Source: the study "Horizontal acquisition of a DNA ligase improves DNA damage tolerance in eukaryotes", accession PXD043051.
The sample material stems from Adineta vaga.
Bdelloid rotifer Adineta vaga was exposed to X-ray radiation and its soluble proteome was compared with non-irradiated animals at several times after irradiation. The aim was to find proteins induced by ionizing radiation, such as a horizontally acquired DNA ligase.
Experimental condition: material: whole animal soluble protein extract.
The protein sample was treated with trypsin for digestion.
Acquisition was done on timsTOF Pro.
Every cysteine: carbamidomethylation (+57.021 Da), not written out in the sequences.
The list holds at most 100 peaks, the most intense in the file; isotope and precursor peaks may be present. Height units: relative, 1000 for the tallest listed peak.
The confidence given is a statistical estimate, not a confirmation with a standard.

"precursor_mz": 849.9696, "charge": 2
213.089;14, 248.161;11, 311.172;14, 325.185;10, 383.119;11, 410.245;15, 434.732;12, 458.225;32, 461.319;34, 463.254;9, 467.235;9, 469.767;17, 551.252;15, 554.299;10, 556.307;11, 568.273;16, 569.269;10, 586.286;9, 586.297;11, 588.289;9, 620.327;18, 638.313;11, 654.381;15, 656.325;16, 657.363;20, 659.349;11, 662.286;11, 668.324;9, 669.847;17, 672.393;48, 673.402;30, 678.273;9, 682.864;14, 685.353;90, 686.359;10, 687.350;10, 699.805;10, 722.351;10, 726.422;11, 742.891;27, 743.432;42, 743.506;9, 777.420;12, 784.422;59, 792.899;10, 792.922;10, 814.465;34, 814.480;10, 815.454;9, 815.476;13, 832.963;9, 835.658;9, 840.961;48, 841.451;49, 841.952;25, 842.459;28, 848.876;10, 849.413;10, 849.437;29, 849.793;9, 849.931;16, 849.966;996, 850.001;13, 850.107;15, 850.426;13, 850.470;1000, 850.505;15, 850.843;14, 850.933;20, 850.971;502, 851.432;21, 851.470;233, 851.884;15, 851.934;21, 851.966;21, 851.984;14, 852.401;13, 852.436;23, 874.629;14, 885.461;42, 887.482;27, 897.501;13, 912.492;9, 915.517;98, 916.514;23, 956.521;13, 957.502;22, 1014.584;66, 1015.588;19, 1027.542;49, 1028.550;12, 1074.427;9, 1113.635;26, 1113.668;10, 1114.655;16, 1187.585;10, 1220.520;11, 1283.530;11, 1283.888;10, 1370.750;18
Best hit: none found
Observed mass: 1697.925 Da